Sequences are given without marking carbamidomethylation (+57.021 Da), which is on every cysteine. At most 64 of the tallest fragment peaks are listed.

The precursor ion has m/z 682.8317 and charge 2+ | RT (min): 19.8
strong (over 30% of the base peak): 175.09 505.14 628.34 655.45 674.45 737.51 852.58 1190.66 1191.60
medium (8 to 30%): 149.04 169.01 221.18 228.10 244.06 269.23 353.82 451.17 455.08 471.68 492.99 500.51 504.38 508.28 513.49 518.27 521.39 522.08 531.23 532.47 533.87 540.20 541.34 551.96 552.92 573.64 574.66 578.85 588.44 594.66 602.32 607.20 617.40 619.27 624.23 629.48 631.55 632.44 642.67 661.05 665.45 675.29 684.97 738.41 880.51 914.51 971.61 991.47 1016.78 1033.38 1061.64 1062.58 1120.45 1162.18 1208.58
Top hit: INERDTGQFER
Probability: 0.99
Could also be: none found
Formula: C56H89N19O21 | Calculated monoisotopic mass: 1363.6480 Da | Share of listed intensity explained: 34% | Backbone bonds with an ion: 7 of 10 | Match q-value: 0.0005 | Measured neutral mass: 1363.649 Da
Labelled peaks: {"y1": 175.09, "y3": 451.17, "y6": 737.51, "y7": 852.58, "y8(2+)": 505.14, "b2": 228.10, "b4": 513.49, "b5": 628.34, "b8": 914.51, "b9": 1061.64, "b10": 1190.66, "b5 M+1": 629.48, "y6 M+1": 738.41, "b10 M+1": 1191.60}

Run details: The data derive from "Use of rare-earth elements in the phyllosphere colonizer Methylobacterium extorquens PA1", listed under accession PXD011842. This one is from Methylorubrum extorquens PA1. The sample: strain: PA1; material: bacterial cells. Protease: trypsin. MS instrument: Orbitrap Fusion | fragmentation: HCD. Fragment m/z values are accurate only to about 0.5.